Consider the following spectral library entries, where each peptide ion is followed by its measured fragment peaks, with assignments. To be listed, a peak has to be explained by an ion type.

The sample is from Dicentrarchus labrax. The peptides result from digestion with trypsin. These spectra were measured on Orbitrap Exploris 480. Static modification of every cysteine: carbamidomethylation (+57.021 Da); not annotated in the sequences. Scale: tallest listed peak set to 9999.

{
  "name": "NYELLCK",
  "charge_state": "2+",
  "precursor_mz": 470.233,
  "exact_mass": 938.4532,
  "mz": [129.102,130.086,133.043,136.076,147.113,243.133,250.118,261.086,265.117,274.122,278.113,289.133,290.116,293.113,307.143,356.219,387.206,407.157,420.227,533.311,644.343,662.354,825.417],
  "int": [1943,944,1810,7856,2186,937,9999,1545,810,1081,1791,1070,569,899,9008,512,513,1139,4890,6347,3086,6752,1393],
  "ann": ["y1-18","y1-17","imm C(cam)","imm Y","y1","internal EL","a2","b2-17","internal YE-28","internal LC","b2","y2-18","y2-17","internal YE","y2","internal ELL","internal LLC","b3","y3","y4","y5-18","y5","y6"]
}
Reliability: 0.99

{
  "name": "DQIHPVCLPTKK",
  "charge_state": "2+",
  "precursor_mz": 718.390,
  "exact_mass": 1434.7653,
  "mz": [129.102,130.086,147.112,223.155,244.093,251.150,275.208,327.202,357.175,466.240,470.242,471.774,473.308,494.235,531.301,540.306,709.383,709.879,845.485,850.391,942.543,963.474,1079.604,1143.560,1161.580],
  "int": [6972,708,1186,592,5102,624,838,1411,1202,1390,664,729,2251,3637,1077,2605,563,770,583,908,9999,1643,1711,565,682],
  "ann": ["y1-18","y1-17","y1","internal IH-28","b2","internal IH","y2","internal PTK","b3","a4","internal PVCL","y8^2","y4","b4","y9-18^2","y9^2","parent-18^2","parent-17^2","y7","b7","y8","b8","y9","b10-18","b10"]
}
Reliability: 0.99

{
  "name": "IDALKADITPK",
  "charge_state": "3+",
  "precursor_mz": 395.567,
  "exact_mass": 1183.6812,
  "mz": [129.102,130.086,147.113,201.123,226.155,229.118,244.165,345.214,443.275,536.305,644.361,772.458],
  "int": [9999,1069,3003,2654,1968,1623,9521,1060,1172,3603,4018,3481],
  "ann": ["y1-18","y1-17","y1","a2","y2-18","b2","y2","y3","y8^2","y10^2","y6","y7"]
}
Reliability: 0.99